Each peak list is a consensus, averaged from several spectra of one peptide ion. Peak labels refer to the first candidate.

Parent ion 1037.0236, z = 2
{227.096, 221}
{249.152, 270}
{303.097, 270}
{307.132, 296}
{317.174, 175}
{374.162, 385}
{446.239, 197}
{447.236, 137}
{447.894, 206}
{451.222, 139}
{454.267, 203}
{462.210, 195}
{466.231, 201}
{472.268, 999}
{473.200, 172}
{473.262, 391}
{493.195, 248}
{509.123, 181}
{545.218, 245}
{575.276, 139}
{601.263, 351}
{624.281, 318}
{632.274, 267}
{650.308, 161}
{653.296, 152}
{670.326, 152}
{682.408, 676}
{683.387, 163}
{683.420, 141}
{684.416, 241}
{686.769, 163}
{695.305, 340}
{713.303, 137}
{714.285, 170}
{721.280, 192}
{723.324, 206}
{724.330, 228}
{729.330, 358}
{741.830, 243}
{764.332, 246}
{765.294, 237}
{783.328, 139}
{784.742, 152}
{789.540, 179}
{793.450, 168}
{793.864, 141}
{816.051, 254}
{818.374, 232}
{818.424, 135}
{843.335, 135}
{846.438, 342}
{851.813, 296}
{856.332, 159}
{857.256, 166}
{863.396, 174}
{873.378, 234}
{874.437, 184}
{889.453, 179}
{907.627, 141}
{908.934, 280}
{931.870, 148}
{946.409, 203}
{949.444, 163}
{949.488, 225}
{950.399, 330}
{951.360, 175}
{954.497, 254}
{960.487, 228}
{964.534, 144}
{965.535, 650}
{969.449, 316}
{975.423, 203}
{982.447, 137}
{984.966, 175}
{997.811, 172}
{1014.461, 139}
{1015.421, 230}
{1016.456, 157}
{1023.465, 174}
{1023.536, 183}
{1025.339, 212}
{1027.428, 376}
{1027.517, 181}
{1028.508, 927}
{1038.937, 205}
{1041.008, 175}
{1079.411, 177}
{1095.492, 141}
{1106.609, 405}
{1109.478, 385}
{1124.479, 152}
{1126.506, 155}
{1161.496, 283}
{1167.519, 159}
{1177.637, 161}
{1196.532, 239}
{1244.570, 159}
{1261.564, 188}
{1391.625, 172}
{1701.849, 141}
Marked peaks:
472.27 y4
682.41 y6
964.53 y9
1106.61 y11
1177.64 y12
846.44 y17(2+)
624.28 b5
695.31 b6
1109.48 b11
1391.63 b14
454.27 y4-18
793.45 y7-17
954.50 y19-18(2+)
764.33 b7-18
765.29 b7-17
950.40 b9-17
1028.51 p-17(2+)
683.42 y6 isotope
Candidates, best first:
1. FYANQASNAAAGPQPLPEVK (confidence 90%)
Mods: none
Chemical formula: C93H141N25O29
Calculated mass: 2072.0327 Da
Explained intensity: 27%
Order not shown by the fragments: F1-A3, N4-Q5, S7-N8, G12-Q14, P15-L16, P17-K20

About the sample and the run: The specimen is from Zea mays. These are CID spectra.